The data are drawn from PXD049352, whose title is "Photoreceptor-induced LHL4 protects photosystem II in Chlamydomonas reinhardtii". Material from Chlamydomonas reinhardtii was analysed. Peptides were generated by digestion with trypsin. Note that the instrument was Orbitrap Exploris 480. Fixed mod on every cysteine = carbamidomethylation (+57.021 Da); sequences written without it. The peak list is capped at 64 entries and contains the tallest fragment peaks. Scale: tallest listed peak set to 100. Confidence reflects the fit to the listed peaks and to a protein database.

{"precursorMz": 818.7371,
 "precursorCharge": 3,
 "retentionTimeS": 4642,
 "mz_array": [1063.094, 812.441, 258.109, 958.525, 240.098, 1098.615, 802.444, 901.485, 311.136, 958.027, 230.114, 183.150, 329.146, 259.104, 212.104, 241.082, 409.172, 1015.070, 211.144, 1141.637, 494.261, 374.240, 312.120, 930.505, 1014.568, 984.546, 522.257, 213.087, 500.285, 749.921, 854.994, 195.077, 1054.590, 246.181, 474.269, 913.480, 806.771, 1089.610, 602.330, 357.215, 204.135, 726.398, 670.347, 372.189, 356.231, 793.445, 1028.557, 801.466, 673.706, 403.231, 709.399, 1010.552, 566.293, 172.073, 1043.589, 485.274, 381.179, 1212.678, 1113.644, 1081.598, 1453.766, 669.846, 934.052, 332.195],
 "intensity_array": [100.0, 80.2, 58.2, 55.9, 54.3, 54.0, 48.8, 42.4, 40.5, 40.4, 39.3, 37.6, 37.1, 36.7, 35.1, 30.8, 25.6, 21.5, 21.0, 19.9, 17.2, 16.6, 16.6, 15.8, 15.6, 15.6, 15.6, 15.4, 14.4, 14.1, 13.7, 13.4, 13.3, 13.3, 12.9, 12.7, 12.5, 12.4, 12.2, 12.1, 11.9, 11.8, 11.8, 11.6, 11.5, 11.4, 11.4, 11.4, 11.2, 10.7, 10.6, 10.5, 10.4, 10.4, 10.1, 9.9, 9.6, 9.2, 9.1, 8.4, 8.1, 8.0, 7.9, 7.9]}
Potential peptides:
#1 ANTGAQNAQYASFSLQSLQAAQGK	probable
Modified residues: none | Calculated mass: 2453.1935 Da | Mass error: -1.6 ppm | Share of listed intensity explained: 10% | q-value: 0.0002 | Taxon: Chlamydomonas reinhardtii
Fragment ions:
204.14 y2
332.20 y3
403.23 y4
474.27 y5
602.33 y6
802.44 y8
913.48 y9-NH3
930.51 y9
1043.59 y10